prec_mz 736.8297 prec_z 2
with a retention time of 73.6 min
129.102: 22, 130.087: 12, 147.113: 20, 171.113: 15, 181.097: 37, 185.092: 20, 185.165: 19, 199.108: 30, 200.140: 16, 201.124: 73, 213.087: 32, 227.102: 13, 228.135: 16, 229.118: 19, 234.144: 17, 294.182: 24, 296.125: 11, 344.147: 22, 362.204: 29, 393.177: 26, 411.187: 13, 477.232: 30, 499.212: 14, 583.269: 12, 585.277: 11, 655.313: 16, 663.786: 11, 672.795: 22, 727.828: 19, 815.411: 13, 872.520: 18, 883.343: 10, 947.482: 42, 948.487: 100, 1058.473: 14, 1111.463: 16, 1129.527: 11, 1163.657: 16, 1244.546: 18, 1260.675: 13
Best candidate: DLDASDMLIDGASK with a sodium ion in place of a proton (+21.982 Da) (unlocalised) - 0.90
Protein: Copper amine oxidase-like protein (Moth_2343, Q2RG10)
Taxon: Moorella thermoacetica
Measured neutral mass: 1471.645 Da
Fragment ions:
129.102: 22 y1-H2O+, 130.087: 12 y1-NH3+, 147.113: 20 y1+, 171.113: 15 none, 181.097: 37 none, 185.092: 20 none, 185.165: 19 none, 199.108: 30 none, 200.140: 16 none, 201.124: 73 a2+, 213.087: 32 none, 227.102: 13 none, 228.135: 16 none, 229.118: 19 b2+, 234.144: 17 y2+, 294.182: 24 none, 296.125: 11 none, 344.147: 22 b3+, 362.204: 29 y4+, 393.177: 26 none, 411.187: 13 none, 477.232: 30 y5+, 499.212: 14 none, 583.269: 12 none, 585.277: 11 none, 655.313: 16 none, 663.786: 11 none, 672.795: 22 none, 727.828: 19 p-H2O++, 815.411: 13 none, 872.520: 18 none, 883.343: 10 b8+, 947.482: 42 none, 948.487: 100 none, 1058.473: 14 y10+, 1111.463: 16 b10+, 1129.527: 11 y11+, 1163.657: 16 none, 1244.546: 18 y12+, 1260.675: 13 none

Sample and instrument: Sample source (organism): Moorella thermoacetica ATCC 39073. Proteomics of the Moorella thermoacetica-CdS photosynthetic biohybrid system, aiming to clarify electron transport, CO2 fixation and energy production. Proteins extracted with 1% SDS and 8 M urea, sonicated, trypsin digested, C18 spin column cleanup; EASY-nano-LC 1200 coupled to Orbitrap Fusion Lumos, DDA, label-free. Sample details: strain: ATCC 39073. Digestion protease: trypsin. The mass spectrometer used was Orbitrap Fusion Lumos, with HCD as the fragmentation method.